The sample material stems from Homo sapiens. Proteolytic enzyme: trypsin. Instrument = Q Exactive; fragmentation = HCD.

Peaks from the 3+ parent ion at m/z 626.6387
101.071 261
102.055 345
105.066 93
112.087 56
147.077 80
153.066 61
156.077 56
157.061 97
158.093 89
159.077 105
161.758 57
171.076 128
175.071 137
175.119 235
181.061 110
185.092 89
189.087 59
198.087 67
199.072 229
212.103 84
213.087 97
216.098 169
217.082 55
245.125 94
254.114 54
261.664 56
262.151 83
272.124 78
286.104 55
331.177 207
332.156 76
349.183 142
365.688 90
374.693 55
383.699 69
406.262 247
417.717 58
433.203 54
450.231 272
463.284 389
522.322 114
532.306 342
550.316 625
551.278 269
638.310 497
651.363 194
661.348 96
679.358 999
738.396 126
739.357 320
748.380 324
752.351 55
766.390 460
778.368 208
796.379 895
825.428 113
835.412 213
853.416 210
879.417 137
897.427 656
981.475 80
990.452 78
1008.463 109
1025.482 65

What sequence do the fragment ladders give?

The precursor appears at m/z 626.6387 with charge 3+; its neutral mass is 1876.894 Da.

y series read C-terminus first; origin at water plus a proton (19.018):
y1 175.119: +156.101 = R
y2 262.151: +87.032 = S
y3 349.183: +87.032 = S
y4 450.231: +101.048 = T
y5 551.278: +101.047 = T
y6 638.310: +87.032 = S
y7 739.357: +101.047 = T
y8 796.379: +57.022 = G
y9 897.427: +101.048 = T
y10 1025.482: +128.055 = Q
Step from the last y ion to MH+: 852.42 = a stretch of undetermined residues

Take a proton (1.007) as the start and read the b series from the N-terminus:
b1 406.262: +405.255 = T with the terminal +304.21
b2 463.284: +57.022 = G
b3 550.316: +87.032 = S
b4 679.358: +129.042 = E
b5 766.390: +87.032 = S
b6 853.416: +87.026 = S
b7 981.475: +128.059 = Q

The matched sequence, (+304.21)-TGSESSQTGTSTTSSR, has a theoretical mass of 1876.893 Da.

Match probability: 99%
Fragment assignments: 175.119 = y1; 262.151 = y2; 349.183 = y3; 450.231 = y4; 551.278 = y5; 638.310 = y6; 739.357 = y7; 796.379 = y8; 897.427 = y9; 1025.482 = y10; 406.262 = b1; 463.284 = b2; 550.316 = b3; 679.358 = b4; 766.390 = b5; 853.416 = b6; 981.475 = b7; 158.093 = y1-NH3; 245.125 = y2-NH3; 332.156 = y3-NH3; 433.203 = y4-NH3; 778.368 = y8-H2O; 879.417 = y9-H2O; 1008.463 = y10-NH3; 532.306 = b3-H2O; 661.348 = b4-H2O; 748.380 = b5-H2O; 835.412 = b6-H2O; 522.322 = a3; 651.363 = a4; 738.396 = a5; 825.428 = a6; 147.077 = internal SS-CO; 157.061 = internal SS-H2O; 159.077 = internal TG; 171.076 = internal TS-H2O; 175.071 = internal SS; 189.087 = internal TS; 198.087 = internal SQ-H2O; 199.072 = internal SE-H2O; 216.098 = internal SQ; 217.082 = internal SE; 101.071 = imm(Q); 102.055 = imm(E); 112.087 = imm(R-NH3)